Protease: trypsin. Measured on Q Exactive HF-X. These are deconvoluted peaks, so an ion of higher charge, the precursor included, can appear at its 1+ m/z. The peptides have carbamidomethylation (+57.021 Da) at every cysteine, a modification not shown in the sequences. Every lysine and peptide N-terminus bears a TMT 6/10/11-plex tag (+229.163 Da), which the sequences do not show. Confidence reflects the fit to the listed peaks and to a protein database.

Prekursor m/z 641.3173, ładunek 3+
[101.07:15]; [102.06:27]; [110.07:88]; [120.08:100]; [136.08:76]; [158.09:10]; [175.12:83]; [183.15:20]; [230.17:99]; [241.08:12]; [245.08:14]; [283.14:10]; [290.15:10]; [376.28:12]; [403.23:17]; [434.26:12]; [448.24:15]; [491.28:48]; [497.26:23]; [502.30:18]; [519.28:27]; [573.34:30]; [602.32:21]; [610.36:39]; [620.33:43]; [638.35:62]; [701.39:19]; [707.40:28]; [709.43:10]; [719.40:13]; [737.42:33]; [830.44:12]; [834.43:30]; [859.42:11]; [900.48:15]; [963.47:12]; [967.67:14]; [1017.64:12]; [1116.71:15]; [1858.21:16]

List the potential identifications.
1. SMATVDEEEQAVLDR | 99%

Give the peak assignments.
immonium Q at 101.07; immonium E at 102.06; y1-NH3 at 158.09; y1 at 175.12; whole tag at 230.17; y2 at 290.15; y3 at 403.23; b2 at 448.24; a3 at 491.28; y4 at 502.30; b3 at 519.28; y5 at 573.34; b4-H2O at 602.32; b4 at 620.33; y6 at 701.39; b5 at 719.40; y7 at 830.44; b6 at 834.43; b7 at 963.47

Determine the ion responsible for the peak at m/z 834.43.
The peak at m/z 834.43 belongs to b6, i.e. the first 6 residues (SMATVD), charge 1+.

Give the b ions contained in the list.
b2, b3, b4, b5, b6 and b7.